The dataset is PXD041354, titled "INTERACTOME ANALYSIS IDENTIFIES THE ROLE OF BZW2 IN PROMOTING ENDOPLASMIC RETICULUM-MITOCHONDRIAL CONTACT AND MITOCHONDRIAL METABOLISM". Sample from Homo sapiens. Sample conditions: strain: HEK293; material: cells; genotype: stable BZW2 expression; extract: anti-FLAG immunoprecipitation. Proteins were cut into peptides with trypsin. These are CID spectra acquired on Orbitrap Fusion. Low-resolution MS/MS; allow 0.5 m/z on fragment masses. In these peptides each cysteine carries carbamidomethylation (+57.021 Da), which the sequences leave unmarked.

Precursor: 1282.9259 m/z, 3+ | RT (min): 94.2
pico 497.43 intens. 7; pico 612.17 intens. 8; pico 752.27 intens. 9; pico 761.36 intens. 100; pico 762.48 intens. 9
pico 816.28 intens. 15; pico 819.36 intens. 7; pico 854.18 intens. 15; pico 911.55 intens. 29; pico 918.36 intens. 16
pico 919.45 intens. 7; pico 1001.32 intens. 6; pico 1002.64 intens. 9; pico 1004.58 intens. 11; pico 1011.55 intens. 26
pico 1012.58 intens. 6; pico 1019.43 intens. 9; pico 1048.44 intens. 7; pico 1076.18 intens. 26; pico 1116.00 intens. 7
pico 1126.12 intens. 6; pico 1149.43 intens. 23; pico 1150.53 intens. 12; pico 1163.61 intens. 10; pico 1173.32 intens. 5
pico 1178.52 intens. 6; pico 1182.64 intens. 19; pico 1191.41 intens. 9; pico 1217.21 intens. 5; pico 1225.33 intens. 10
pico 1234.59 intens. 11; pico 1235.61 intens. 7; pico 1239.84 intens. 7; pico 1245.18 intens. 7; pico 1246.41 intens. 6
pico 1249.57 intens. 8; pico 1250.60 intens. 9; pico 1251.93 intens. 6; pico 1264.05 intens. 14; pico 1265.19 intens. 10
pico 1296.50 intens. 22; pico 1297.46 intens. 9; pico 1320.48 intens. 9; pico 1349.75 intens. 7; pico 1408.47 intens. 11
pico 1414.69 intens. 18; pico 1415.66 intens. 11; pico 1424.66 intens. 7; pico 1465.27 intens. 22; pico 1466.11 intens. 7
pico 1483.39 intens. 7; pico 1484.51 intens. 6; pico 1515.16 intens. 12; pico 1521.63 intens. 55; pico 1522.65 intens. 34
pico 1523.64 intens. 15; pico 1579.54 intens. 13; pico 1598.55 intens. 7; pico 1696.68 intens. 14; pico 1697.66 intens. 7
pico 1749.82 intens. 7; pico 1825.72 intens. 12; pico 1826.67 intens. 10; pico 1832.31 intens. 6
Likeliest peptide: IYEGQVEVTGDEYNVESIDGQPGAFTCYLDAGLAR[+10.0083] [99%]
Modifications: a heavy SILAC label on R35
Mass error: -1.2 ppm
Backbone bonds with an ion: 15 of 34
Organism: Homo sapiens
Order not fixed by the main ion series: I1-E7, G10-D11, N14-V15, S17-I18, D19-Q21, G23-A24, C27-L29, D30-R35
Explained peaks:
| m/z | ion |
|---|---|
| 612.17 | y6 |
| 761.36 | y14²⁺ |
| 819.36 | b7 |
| 911.55 | y17²⁺ |
| 918.36 | b8 |
| 919.45 | b8+i |
| 1001.32 | b9-H2O |
| 1004.58 | b18-H2O²⁺ |
| 1011.55 | y19²⁺ |
| 1019.43 | b9 |
| 1048.44 | y9 |
| 1076.18 | y20²⁺ |
| 1149.43 | y10 |
| 1150.53 | y10+i |
| 1163.61 | b21²⁺ |
| 1182.64 | y22²⁺ |
| 1191.41 | b11 |
| 1264.05 | y23²⁺ |
| 1296.50 | y11 |
| 1297.46 | y11+i |
| 1320.48 | b12 |
| 1414.69 | y26²⁺ |
| 1424.66 | y13 |
| 1465.27 | y27²⁺ |
| 1515.16 | y28²⁺ |
| 1521.63 | y14 |
| 1522.65 | y14+i |
| 1579.54 | b14-H2O or y29²⁺ |
| 1696.68 | b15 |
| 1697.66 | b15+i |
| 1825.72 | b16 |
| 1826.67 | b16+i |